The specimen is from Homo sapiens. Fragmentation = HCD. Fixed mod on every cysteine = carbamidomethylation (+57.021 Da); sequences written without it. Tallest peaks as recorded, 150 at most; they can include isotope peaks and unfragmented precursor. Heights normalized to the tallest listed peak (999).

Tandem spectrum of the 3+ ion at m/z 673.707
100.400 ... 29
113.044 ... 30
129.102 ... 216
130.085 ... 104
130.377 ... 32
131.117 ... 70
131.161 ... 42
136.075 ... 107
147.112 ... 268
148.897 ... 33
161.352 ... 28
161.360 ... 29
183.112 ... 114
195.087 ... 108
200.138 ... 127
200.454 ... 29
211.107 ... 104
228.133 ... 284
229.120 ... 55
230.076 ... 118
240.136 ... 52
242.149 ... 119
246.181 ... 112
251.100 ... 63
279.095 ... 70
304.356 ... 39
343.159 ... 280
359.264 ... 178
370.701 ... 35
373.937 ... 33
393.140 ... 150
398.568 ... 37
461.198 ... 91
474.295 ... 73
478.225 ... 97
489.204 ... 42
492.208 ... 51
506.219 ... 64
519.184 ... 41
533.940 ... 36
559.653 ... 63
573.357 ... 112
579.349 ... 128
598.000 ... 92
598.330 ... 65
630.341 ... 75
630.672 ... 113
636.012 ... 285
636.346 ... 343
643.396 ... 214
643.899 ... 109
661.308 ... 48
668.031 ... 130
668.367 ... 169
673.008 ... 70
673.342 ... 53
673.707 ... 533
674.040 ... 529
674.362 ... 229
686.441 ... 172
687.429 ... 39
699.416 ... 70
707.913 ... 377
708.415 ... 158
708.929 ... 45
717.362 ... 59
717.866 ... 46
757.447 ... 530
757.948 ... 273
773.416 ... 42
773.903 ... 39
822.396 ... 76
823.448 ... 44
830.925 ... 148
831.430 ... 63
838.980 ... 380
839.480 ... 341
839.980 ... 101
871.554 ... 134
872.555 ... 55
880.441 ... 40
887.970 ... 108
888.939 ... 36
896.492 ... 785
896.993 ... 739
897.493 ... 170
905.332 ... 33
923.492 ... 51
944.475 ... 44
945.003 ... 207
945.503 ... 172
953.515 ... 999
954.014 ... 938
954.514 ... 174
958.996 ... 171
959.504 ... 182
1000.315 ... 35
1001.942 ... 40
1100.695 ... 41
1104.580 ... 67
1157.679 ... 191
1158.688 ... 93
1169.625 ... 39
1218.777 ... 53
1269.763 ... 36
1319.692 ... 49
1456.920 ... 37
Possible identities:
* INDYVEKGTQGKIVDLVK | 0.99
Chemical formula: C90H151N23O29; Monoisotopic mass: 2018.1048 Da; Bond coverage: 14 of 17; Protein: Alpha-1-antitrypsin (SERPINA1, P01009); Residues: 181-198; Protein's organism: Homo sapiens; Neutral mass: 2018.099 Da; Order taken from the database: G8-Q10, G11-K12
Peaks accounted for: 129.102 is y1-H2O+, 130.085 is y1-NH3+, 136.075 is imm(Y), 147.112 is y1+, 200.138 is a2+, 211.107 is b2-NH3+, 228.133 is b2+, 230.076 is int(ND), 246.181 is y2+, 251.100 is int(DY-CO), 279.095 is int(DY), 343.159 is b3+, 359.264 is y3+, 393.140 is int(NDY), 474.295 is y4+, 478.225 is a4+, 492.208 is int(NDYV), 506.219 is b4+, 559.653 is y15+++, 573.357 is y5+, 579.349 is y11++, 598.000 is y16+++, 598.330 is y16+++ isotope, 636.012 is y17+++, 636.346 is y17+++ isotope, 643.396 is y12++, 643.899 is y12++ isotope, 668.031 is p-NH3+++, 668.367 is p-NH3+++ isotope, 673.707 is p+++, 674.040 is p+++ isotope, 686.441 is y6+, 707.913 is y13++, 708.415 is y13++ isotope, 757.447 is y14++, 757.948 is y14++ isotope, 773.416 is b14++, 830.925 is b15++, 831.430 is b15++ isotope, 838.980 is y15++, 839.480 is y15++ isotope, 839.980 is y15++ 2nd isotope, 871.554 is y8+, 872.555 is y8+ isotope, 887.970 is y16-NH3++, 896.492 is y16++, 896.993 is y16++ isotope, 897.493 is y16++ 2nd isotope, 945.003 is y17-NH3++, 945.503 is y17-NH3++ isotope, 953.515 is y17++, 954.014 is y17++ isotope, 954.514 is y17++ 2nd isotope, 1157.679 is y11+, 1158.688 is y11+ isotope